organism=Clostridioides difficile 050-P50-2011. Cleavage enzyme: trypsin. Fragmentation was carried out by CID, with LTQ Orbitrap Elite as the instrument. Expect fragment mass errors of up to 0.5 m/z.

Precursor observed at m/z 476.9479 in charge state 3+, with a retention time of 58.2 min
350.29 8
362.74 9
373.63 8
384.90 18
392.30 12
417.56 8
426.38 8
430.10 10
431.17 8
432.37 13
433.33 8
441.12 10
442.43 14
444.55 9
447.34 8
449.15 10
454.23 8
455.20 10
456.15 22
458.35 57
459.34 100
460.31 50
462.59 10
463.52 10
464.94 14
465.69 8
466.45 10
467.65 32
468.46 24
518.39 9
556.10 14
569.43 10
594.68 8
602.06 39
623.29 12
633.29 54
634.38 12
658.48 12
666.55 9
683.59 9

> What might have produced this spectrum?
LKIITNIDELEK (high)

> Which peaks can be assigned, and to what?
373.63 = y6++; 447.34 = b8-H2O++; 518.39 = y4; 569.43 = b5; 594.68 = y10++; 633.29 = y5; 634.38 = y5 isotope; 658.48 = y11++; 683.59 = b6

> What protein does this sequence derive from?
Cell wall-binding protein Cwp2 (KRQ00_002466, A0A9P3YSI6), residues 77 to 88 (not unique: other genes encoding it, 3).